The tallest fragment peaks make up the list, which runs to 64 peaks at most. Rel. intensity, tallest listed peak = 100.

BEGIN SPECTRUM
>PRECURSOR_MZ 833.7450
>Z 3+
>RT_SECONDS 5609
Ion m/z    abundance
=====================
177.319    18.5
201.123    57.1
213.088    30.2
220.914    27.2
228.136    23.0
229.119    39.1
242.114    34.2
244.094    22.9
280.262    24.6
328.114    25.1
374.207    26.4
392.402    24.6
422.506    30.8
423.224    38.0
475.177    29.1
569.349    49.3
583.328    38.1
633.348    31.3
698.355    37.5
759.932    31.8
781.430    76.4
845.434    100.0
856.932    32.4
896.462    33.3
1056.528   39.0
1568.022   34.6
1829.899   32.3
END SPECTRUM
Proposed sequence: AFK(+8)DIDIEDLEELDPDFIM(ox)AK(+8) 0.60
Neutral mass: 2498.213 Da
Annotated peaks:
m/z 328.114: int. DPD
m/z 475.177: int. DPDF
m/z 569.349: y5-CH4SO
m/z 583.328: b5
m/z 633.348: y5
m/z 698.355: b6
m/z 781.430: y7-CH4SO
m/z 845.434: y7

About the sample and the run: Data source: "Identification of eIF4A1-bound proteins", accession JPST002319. Sample organism: Homo sapiens. Sample conditions: strain: HEK293; material: cells; extract: streptavidin pulldown; silac mix: light naive cells vs heavy SBP-tagged eIF4A1-expressing cells. The sample was digested using trypsin. Instrument: Q Exactive.